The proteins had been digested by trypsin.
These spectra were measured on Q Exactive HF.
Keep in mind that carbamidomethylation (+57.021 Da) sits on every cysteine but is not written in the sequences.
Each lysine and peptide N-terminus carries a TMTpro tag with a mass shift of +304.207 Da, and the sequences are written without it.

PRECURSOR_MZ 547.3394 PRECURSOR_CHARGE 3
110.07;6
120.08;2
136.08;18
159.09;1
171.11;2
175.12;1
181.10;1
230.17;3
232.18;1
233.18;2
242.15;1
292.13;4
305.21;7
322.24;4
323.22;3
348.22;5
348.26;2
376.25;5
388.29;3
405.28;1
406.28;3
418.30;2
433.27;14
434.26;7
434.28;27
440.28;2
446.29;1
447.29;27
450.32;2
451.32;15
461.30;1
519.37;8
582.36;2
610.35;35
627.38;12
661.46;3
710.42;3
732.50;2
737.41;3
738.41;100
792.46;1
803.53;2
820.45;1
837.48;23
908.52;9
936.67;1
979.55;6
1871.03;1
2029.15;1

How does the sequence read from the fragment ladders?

Precursor record: m/z 547.3394 | charge 3+ | neutral mass 1638.996 Da.

Reading the y ions from the C-terminus, with water plus a proton (19.018) as the start:
y1 451.32: +432.30 = K(+304.21)
y3 661.46: +210.14 = a gap consistent with L/I + P
y4 732.50: +71.04 = A
y5 803.53: +71.03 = A
Between the last y ion and the whole peptide (MH+): 836.47 = an open gap

b ladder from the N-terminus, baseline proton = 1.007:
b1 376.25: +375.24 = A with the terminal +304.21
b2 447.29: +71.04 = A
b3 610.35: +163.06 = Y
b4 738.41: +128.06 = Q
b5 837.48: +99.07 = V
b6 908.52: +71.04 = A
b7 979.55: +71.03 = A
(MH+ - H2O) less the final b ion: 642.44 = an open gap

That gives AAYQVAA[gap 210.14]K; these steps do not settle the rest.

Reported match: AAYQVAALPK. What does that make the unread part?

LP accounts for the 210.14 gap (calc. 210.137).
Whole peptide: calculated 1638.995 Da, measured 1638.996.

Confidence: secure
Identified fragments: b4 (738.41), b3 (610.35), b2 (447.29), b5 (837.48), imm(Y) (136.08), y1 (451.32), b6 (908.52), whole tag (305.21), b7 (979.55), b1 (376.25), int. YQ (292.13), y3 (661.46), a4 (710.42), y4 (732.50), int. VA (171.11), a1 (348.26), a3 (582.36), y5 (803.53), b5-NH3 (820.45), int. VAA (242.15)